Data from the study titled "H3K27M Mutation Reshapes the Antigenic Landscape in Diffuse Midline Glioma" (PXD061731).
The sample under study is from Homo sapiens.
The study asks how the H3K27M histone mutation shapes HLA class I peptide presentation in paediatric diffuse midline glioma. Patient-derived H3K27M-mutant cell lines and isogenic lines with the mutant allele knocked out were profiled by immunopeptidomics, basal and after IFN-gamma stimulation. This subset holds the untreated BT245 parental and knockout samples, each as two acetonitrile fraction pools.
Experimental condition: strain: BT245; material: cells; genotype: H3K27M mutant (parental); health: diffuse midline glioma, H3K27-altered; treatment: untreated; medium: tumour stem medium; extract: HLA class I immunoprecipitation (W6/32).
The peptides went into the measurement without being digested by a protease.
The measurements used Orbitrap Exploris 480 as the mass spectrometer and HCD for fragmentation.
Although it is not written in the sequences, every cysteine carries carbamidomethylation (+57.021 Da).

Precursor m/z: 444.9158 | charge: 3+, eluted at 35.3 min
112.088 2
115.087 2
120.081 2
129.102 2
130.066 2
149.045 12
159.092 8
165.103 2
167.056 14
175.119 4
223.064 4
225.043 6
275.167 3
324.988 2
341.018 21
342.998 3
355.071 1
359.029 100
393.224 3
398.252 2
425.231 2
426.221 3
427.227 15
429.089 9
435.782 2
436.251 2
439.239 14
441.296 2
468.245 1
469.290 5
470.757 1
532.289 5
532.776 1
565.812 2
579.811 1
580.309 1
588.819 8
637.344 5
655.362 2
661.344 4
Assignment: RLQAWERAFR (99%)
Modifications: none; Elemental formula: C60H93N21O14; Share of listed intensity explained: 23%; Bond coverage: 7 of 9; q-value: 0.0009; Organism: Homo sapiens; Residues whose order the peaks leave open: L2-Q3, A8-F9
Assigned peaks:
112.088 2 immonium R-NH3
115.087 2 ?
120.081 2 immonium F
129.102 2 ?
130.066 2 ?
149.045 12 ?
159.092 8 immonium W
165.103 2 ?
167.056 14 ?
175.119 4 y1
223.064 4 ?
225.043 6 ?
275.167 3 y4(2+)
324.988 2 ?
341.018 21 ?
342.998 3 ?
355.071 1 ?
359.029 100 ?
393.224 3 y3
398.252 2 b3
425.231 2 ?
426.221 3 ?
427.227 15 ?
429.089 9 ?
435.782 2 ?
436.251 2 ?
439.239 14 parent-NH3(3+)
441.296 2 a4
468.245 1 y7(2+)
469.290 5 b4
470.757 1 b7(2+)
532.289 5 ?
532.776 1 ?
565.812 2 ?
579.811 1 b9(2+)
580.309 1 y9-NH3(2+)
588.819 8 y9(2+)
637.344 5 ?
655.362 2 b5
661.344 4 y5-NH3